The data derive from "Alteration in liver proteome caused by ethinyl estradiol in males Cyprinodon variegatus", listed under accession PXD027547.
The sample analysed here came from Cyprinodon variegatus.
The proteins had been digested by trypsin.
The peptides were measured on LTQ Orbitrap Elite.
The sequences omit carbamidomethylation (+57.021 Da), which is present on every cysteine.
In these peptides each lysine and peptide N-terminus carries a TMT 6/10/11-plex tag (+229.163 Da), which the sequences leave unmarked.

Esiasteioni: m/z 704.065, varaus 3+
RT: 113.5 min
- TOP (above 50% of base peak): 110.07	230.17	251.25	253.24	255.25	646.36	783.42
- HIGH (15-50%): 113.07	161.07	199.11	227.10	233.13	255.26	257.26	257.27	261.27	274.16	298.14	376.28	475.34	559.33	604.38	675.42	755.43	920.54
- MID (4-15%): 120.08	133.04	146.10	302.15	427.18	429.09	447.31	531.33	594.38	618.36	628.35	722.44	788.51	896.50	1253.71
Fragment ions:
376.28	y1 +K
475.34	y2 +V
604.38	y3 +E
675.42	y4 +A
788.51	y5 +L
559.33	b3 +SLE
646.36	b4 +S
783.42	b5 +H
896.50	b6 +L
628.35	b4-H2O
531.33	a3
618.36	a4
755.43	a5
298.14	internal PEA
427.18	internal PEAE
110.07	imm H
230.17	intact tag
Ranked matches: {"SLESHLPEAELAEVK": 0.99}
Modifications: only the fixed ones
Molecular formula: C88[13C]8H158N20[15N]2O30
Theoretical neutral mass: 2109.1723 Da
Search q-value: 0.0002
Source protein: Beta-ureidopropionase (A0A3Q2FY25)
Position in protein: 12-26
Neutral mass: 2109.173 Da
Order not fixed by the main ion series: S1-E3, P7-E10